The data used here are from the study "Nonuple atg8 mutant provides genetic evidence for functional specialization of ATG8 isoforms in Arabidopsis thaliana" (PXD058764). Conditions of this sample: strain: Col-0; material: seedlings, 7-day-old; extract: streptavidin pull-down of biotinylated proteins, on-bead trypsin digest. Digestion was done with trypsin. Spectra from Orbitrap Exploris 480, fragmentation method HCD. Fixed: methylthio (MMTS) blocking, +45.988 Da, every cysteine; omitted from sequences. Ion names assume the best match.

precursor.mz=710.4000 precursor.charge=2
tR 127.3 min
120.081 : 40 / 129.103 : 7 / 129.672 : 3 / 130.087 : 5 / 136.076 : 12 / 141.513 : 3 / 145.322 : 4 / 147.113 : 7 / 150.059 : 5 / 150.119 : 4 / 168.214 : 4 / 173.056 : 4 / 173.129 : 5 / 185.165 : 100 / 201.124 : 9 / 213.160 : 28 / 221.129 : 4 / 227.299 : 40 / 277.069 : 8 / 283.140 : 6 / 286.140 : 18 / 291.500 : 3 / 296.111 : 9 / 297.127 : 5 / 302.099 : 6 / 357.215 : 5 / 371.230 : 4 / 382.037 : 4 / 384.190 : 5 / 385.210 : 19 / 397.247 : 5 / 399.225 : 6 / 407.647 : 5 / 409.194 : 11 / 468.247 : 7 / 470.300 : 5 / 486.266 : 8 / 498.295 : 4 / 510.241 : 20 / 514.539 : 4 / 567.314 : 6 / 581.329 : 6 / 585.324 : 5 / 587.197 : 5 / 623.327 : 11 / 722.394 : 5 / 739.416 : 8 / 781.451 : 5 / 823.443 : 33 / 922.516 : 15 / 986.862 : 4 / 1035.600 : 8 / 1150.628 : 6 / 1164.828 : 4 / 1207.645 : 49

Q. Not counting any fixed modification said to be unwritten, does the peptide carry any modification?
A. None to report.

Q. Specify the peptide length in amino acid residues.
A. Number of residues: 13.

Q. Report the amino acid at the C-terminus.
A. K, that is, lysine.

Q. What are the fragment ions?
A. 147.113: y1+ +K, 296.111: y2+ +C, 409.194: y3+ +L, 510.241: y4+ +T, 623.327: y5+ +L, 722.394: y6+ +V, 823.443: y7+ +T, 922.516: y8+ +V, 1035.600: y9+ +L, 1150.628: y10+ +D, 1207.645: y11+ +G, 213.160: b2+ +VI, 385.210: b4+ +GD, 498.295: b5+ +L, 129.103: y1-H2O+, 130.087: y1-NH3+, 185.165: a2+, 357.215: a4+, 470.300: a5+, 173.056: internal-GD, 173.129: internal-VT-CO, 201.124: internal-VT, 286.140: internal-IGD, 399.225: internal-IGDL

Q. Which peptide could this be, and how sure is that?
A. {"VIGDLVTVLTLCK": "very strong"}

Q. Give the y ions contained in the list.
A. y1, y2, y3, y4, y5, y6, y7, y8, y9, y10 and y11.